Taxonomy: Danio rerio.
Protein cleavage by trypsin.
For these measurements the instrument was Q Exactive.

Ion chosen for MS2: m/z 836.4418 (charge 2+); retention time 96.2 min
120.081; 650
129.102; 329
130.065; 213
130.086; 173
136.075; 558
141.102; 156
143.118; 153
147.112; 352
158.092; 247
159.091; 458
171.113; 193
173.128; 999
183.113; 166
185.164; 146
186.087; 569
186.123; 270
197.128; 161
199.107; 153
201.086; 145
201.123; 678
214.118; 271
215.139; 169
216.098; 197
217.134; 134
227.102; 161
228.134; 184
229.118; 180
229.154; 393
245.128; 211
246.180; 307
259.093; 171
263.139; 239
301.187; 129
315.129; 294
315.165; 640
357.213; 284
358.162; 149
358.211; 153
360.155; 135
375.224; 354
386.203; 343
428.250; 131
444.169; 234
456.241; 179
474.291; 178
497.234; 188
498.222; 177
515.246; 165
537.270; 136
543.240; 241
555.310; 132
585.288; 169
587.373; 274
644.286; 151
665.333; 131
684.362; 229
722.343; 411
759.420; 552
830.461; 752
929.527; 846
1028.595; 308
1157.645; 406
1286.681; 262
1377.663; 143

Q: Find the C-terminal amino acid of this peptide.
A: That is lysine (K).

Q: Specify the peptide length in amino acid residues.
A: Residue count: 16.

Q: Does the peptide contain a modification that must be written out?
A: No, there is none to report.

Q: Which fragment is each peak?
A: a2 at 173.128, y9 at 929.527, y8 at 830.461, b2 at 201.123, b3 at 315.165, int NA at 186.087, y7 at 759.420, y11 at 1157.645, y2-NH3 at 229.154, y3 at 375.224, y1 at 147.112, b4 at 386.203, y1-H2O at 129.102, y10 at 1028.595, y2 at 246.180, int NAE at 315.129, y3-H2O at 357.213, y5 at 587.373, y12 at 1286.681, int NA-CO at 158.092, int NAEE at 444.169, int VA at 171.113, b5-H2O at 497.234, int IN at 228.134, int EV at 229.118, y4 at 474.291, b5-NH3 at 498.222, y1-NH3 at 130.086, int EE at 259.093, b2-H2O at 183.113, b5 at 515.246, int VA-CO at 143.118, b6 at 644.286, int EEV at 358.162, int AE at 201.086

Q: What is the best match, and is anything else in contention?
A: SINAEEVVAGDLVEVK
Confidence: firm
Alternative assignments: none

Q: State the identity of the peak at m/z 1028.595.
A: m/z 1028.595: y10, the last 10 residues (VVAGDLVEVK), charge 1+.

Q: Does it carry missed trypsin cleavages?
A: No.